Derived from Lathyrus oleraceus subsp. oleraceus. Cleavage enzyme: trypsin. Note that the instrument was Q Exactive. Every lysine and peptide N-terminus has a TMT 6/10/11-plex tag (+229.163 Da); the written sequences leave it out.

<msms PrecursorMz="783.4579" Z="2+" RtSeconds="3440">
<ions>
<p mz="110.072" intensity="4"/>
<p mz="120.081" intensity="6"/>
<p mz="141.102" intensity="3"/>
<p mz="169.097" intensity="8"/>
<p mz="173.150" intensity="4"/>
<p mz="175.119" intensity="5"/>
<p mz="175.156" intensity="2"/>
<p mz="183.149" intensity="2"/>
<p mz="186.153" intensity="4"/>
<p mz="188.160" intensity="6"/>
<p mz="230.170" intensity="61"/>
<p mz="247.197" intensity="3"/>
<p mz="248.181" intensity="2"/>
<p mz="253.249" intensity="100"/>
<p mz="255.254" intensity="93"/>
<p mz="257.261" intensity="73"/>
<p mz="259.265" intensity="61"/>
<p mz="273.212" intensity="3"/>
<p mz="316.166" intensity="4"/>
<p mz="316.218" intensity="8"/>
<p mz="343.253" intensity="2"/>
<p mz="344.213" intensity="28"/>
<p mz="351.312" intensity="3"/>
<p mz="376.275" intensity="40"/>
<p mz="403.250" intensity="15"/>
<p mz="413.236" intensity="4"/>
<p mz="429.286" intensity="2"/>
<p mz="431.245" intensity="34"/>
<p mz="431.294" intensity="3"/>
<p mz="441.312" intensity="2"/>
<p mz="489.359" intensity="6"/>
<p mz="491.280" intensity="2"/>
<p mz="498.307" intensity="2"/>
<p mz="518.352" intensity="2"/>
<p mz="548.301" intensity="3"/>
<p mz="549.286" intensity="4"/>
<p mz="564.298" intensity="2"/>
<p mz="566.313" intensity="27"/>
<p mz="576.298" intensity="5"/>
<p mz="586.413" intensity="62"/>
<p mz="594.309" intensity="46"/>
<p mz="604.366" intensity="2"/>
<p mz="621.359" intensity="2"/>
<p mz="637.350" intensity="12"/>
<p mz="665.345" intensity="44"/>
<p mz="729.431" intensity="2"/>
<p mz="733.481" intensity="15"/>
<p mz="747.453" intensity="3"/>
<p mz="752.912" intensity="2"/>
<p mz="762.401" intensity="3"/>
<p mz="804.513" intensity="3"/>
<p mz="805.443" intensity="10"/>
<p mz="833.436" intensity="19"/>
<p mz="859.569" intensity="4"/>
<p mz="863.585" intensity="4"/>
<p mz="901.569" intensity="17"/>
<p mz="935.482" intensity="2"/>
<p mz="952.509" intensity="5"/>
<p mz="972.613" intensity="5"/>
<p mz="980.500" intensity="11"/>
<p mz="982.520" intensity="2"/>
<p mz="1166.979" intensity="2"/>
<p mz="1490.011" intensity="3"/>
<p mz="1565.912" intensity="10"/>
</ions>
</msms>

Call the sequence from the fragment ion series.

Taking the precursor at m/z 783.4579 with its charge of 2+, we get a neutral mass of 1564.901 Da.

The y-ion series, read from the C-terminus, with a start of 19.018 (water plus a proton):
y1 376.275: +357.257 = K(+229.16)
y2 489.359: +113.084 = L/I
y3 586.413: +97.054 = P
y4 733.481: +147.068 = F
y5 804.513: +71.032 = A
y6 901.569: +97.056 = P
y7 972.613: +71.044 = A
What is left from the last y ion to MH+: 593.30 = an unassigned stretch

b ions: N-terminus first, starting mass one proton (1.007):
b1 344.213: +343.206 = N with the terminal +229.16
b2 431.245: +87.032 = S
b3 594.309: +163.064 = Y
b4 665.345: +71.036 = A
b5 762.401: +97.056 = P
b6 833.436: +71.035 = A
b7 980.500: +147.064 = F
Last b ion to MH+ minus water: 567.40 = an unassigned stretch

The matching sequence is NSYAPAFPLK, which has a calculated mass of 1564.902 Da. These steps cannot tell L from I.

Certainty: 0.99
Peak annotations:
120.081 → imm(F)
141.102 → int. AP-CO
169.097 → int. AP
230.170 → tag ion
316.166 → int. PAF
316.218 → a1
344.213 → b1
376.275 → y1
403.250 → a2
413.236 → b2-H2O
431.245 → b2
489.359 → y2
566.313 → a3
576.298 → b3-H2O
586.413 → y3
594.309 → b3
637.350 → a4
665.345 → b4
733.481 → y4
762.401 → b5
804.513 → y5
805.443 → a6
833.436 → b6
901.569 → y6
952.509 → a7
972.613 → y7
980.500 → b7
1565.912 → p